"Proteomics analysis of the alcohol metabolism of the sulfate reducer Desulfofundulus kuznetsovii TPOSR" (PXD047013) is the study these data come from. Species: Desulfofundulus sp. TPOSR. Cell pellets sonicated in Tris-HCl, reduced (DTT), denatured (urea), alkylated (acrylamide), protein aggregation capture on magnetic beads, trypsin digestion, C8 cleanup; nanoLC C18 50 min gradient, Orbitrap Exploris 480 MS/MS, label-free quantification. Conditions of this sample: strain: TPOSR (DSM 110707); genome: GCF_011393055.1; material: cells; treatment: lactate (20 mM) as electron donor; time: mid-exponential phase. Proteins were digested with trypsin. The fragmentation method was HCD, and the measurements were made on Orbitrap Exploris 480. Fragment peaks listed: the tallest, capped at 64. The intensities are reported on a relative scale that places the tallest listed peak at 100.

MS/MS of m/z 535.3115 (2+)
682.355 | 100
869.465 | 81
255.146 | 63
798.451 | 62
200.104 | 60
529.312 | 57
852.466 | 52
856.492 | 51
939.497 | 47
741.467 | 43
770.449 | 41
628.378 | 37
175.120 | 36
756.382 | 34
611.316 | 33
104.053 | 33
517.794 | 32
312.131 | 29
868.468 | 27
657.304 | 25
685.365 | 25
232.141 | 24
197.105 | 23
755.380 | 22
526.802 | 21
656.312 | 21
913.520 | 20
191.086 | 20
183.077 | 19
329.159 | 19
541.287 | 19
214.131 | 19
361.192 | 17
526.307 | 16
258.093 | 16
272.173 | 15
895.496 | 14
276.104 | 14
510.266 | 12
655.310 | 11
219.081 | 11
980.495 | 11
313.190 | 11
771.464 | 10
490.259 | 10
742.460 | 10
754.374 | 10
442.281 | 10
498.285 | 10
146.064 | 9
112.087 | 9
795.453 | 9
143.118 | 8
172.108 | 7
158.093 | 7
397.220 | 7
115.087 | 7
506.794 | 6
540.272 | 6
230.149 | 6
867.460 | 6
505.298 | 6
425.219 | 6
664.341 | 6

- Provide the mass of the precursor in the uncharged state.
  Applying (m/z − 1.00728) × 2 yields 1068.608 Da.

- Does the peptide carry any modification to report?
  Nope.

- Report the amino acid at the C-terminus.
  R (arginine).

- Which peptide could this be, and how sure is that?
  * GRDLVSGLPR, 0.99

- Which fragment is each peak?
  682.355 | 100 unassigned
869.465 | 81 unassigned
255.146 | 63 y2-NH3
798.451 | 62 b8
200.104 | 60 unassigned
529.312 | 57 y5
852.466 | 52 unassigned
856.492 | 51 y8
939.497 | 47 unassigned
741.467 | 43 y7
770.449 | 41 unassigned
628.378 | 37 y6
175.120 | 36 y1
756.382 | 34 unassigned
611.316 | 33 b6-NH3
104.053 | 33 unassigned
517.794 | 32 unassigned
312.131 | 29 b3-NH3
868.468 | 27 unassigned
657.304 | 25 unassigned
685.365 | 25 b7
232.141 | 24 unassigned
197.105 | 23 b2-NH3
755.380 | 22 unassigned
526.802 | 21 precursor-NH3²⁺
656.312 | 21 unassigned
913.520 | 20 unassigned
191.086 | 20 unassigned
183.077 | 19 unassigned
329.159 | 19 b3
541.287 | 19 unassigned
214.131 | 19 b2
361.192 | 17 unassigned
526.307 | 16 precursor-H2O²⁺
258.093 | 16 unassigned
272.173 | 15 y2
895.496 | 14 b9
276.104 | 14 unassigned
510.266 | 12 unassigned
655.310 | 11 unassigned
219.081 | 11 unassigned
980.495 | 11 unassigned
313.190 | 11 unassigned
771.464 | 10 unassigned
490.259 | 10 unassigned
742.460 | 10 unassigned
754.374 | 10 unassigned
442.281 | 10 y4
498.285 | 10 y9-NH3²⁺
146.064 | 9 unassigned
112.087 | 9 imm. R-NH3
795.453 | 9 unassigned
143.118 | 8 unassigned
172.108 | 7 unassigned
158.093 | 7 y1-NH3
397.220 | 7 unassigned
115.087 | 7 unassigned
506.794 | 6 unassigned
540.272 | 6 unassigned
230.149 | 6 unassigned
867.460 | 6 unassigned
505.298 | 6 unassigned
425.219 | 6 b4-NH3
664.341 | 6 unassigned
Likely co-fragmented peptide: MSGIATYTAR (2+, m/z 535.77): b2 219.081, b3 276.104, y4 510.266, y6 682.355, y8 852.466, y9 939.497